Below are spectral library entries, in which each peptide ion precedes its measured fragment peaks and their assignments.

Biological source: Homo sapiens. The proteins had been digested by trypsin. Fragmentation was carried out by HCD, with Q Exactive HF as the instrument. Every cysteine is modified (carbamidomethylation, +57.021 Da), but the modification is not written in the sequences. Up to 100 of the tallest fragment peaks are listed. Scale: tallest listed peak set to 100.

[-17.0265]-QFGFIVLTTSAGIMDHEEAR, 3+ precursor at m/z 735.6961
157.098	17	?
159.077	12	?
171.077	12	?
175.108	35	?
175.120	24	y1
177.102	41	?
185.093	27	?
185.166	39	?
187.144	10	?
189.087	12	?
197.129	15	?
199.182	10	?
201.123	26	?
203.103	38	?
213.160	32	?
215.139	19	?
229.119	20	?
233.166	13	?
242.115	13	?
246.156	21	y2
259.110	23	b2
261.160	9	?
270.182	9	?
272.125	18	?
272.173	10	?
286.141	16	?
298.175	10	?
314.210	11	VLT internal
317.110	24	?
342.205	10	?
343.164	12	?
435.202	83	a4
463.199	81	b4
473.319	10	?
519.211	10	?
529.244	16	y9^2
548.293	29	?
564.761	17	y10^2
572.308	9	?
576.283	38	b5
602.372	26	?
608.275	26	y11^2
641.298	56	y5
644.367	12	?
649.794	12	y12-H2O^2
658.297	11	?
658.803	34	y12^2
673.407	17	?
675.352	13	b6
691.300	10	?
700.330	15	y13-H2O^2
709.317	37	y13^2
709.821	40	y13^2 isotope
710.332	15	?
715.444	13	?
717.356	10	?
718.357	14	?
726.821	9	?
730.409	21	?
737.932	12	?
750.413	9	?
751.405	13	?
756.334	34	y6
756.864	10	y14-H2O^2
765.864	46	y14^2
772.469	100	?
787.475	30	?
815.394	34	y15^2
829.469	15	?
844.510	12	?
845.519	13	?
863.458	9	?
872.445	16	b8-NH3
885.554	68	?
887.366	68	y7
933.481	12	?
958.550	10	?
964.516	11	?
974.480	12	?
984.617	20	?
1000.474	23	?
1002.061	16	?
1002.573	27	?
1019.642	10	?
1029.652	39	?
1030.643	17	?
1057.476	89	y9
1079.539	15	?
1085.674	47	?
1128.512	43	y10
1156.553	10	?
1163.639	9	?
1201.714	20	?
1215.534	46	y11
1232.742	50	?
1316.612	26	y12
1345.829	20	?
1417.650	23	y13
1474.876	24	?
1573.932	17	?
Assignment confidence: 99%

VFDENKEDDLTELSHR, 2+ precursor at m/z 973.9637
136.076	9	?
138.055	6	?
147.113	5	?
163.060	9	?
175.119	41	y1
204.087	9	?
219.150	14	a2
226.120	10	?
228.134	10	?
243.146	7	NK internal
245.077	11	DE internal
247.144	10	b2
272.173	5	?
303.382	6	?
303.422	6	?
312.179	16	y2
337.153	6	?
356.196	6	?
359.121	5	DEN internal
362.172	17	b3
372.190	7	ENK internal
389.212	7	?
392.143	6	?
399.210	35	y3
455.262	7	?
463.218	5	a4
470.196	6	?
487.222	7	?
488.286	7	?
491.215	5	b4
512.295	27	y4
519.311	6	?
527.300	7	?
569.276	11	?
602.329	6	?
605.254	8	b5
641.337	19	y5
671.831	11	y11^2
716.330	8	b6-NH3
728.857	18	y12^2
733.354	8	b6
742.386	33	y6
748.384	6	?
784.371	15	y13-H2O^2
793.379	22	y13^2
793.871	17	?
811.414	9	?
818.130	7	?
830.116	6	?
836.186	10	?
837.458	9	y7-H2O
842.378	11	y14-NH3^2
844.390	7	b7-H2O
845.361	12	b7-NH3
850.890	31	y14^2
852.462	6	?
855.290	6	?
855.468	54	y7
859.437	5	?
862.397	15	b7
868.398	5	?
869.462	9	?
873.882	5	?
884.184	5	?
894.423	6	?
895.871	6	?
910.467	9	?
915.925	9	?
916.408	6	?
921.439	5	?
924.429	24	y15^2
929.434	6	?
939.473	6	?
942.449	6	?
944.446	8	?
951.959	7	?
952.935	6	?
953.488	8	?
956.481	38	?
956.946	9	?
957.484	67	?
964.496	6	?
964.976	51	?
965.460	100	?
970.501	38	y8
977.414	17	b8
1085.524	64	y9
1087.523	8	?
1092.444	16	b9
1093.465	6	?
1196.569	12	y10-H2O
1197.549	9	y10-NH3
1214.567	92	y10
1342.657	31	y11
1418.764	9	?
1439.679	7	y12-NH3
1456.707	24	y12
1549.735	6	?
1700.793	11	y14
1773.809	9	?
Assignment confidence: 99%